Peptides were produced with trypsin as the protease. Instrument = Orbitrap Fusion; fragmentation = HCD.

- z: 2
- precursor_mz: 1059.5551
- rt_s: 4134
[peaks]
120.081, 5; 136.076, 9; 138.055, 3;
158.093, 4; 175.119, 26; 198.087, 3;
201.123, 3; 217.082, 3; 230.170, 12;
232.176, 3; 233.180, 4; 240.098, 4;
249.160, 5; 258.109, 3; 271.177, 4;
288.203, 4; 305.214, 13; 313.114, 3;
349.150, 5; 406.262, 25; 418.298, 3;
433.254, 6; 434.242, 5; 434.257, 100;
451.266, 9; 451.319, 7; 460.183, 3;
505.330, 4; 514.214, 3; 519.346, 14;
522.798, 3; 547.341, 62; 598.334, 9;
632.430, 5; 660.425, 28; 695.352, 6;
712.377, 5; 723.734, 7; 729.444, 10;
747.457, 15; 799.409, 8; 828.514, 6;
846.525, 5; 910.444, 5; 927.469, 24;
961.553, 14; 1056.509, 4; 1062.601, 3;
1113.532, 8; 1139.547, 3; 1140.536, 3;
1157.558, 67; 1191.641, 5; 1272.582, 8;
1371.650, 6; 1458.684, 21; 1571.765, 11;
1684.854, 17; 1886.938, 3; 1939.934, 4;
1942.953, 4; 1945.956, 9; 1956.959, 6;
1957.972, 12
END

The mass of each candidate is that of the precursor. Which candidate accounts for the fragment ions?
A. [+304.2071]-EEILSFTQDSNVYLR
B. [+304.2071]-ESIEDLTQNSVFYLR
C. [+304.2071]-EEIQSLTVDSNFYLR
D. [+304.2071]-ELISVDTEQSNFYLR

D, that is, [+304.2071]-ELISVDTEQSNFYLR. b and y ions matched: 5 for A, 7 for B, 8 for C and 22 for D.

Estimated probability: 99%
Annotated peaks: immonium F at 120.081, immonium Y at 136.076, y(1)-17 at 158.093, y(1) at 175.119, internal IS at 201.123, internal DT at 217.082, internal EQ-18 at 240.098, internal EQ at 258.109, y(2)-17 at 271.177, y(2) at 288.203, tag ion at 305.214, internal SNF at 349.150, a(1) at 406.262, y(3)-18 at 433.254, y(3)-17 at 434.242, b(1) at 434.257, y(3) at 451.266, a(2) at 519.346, b(2) at 547.341, y(4) at 598.334, a(3) at 632.430, b(3) at 660.425, y(5)-17 at 695.352, y(5) at 712.377, b(4)-18 at 729.444, b(4) at 747.457, y(6) at 799.409, b(5)-18 at 828.514, b(5) at 846.525, y(7)-17 at 910.444, y(7) at 927.469, b(6) at 961.553, y(8) at 1056.509, b(7) at 1062.601, y(9)-18 at 1139.547, y(9)-17 at 1140.536, y(9) at 1157.558, b(8) at 1191.641, y(10) at 1272.582, y(11) at 1371.650, y(12) at 1458.684, y(13) at 1571.765, y(14) at 1684.854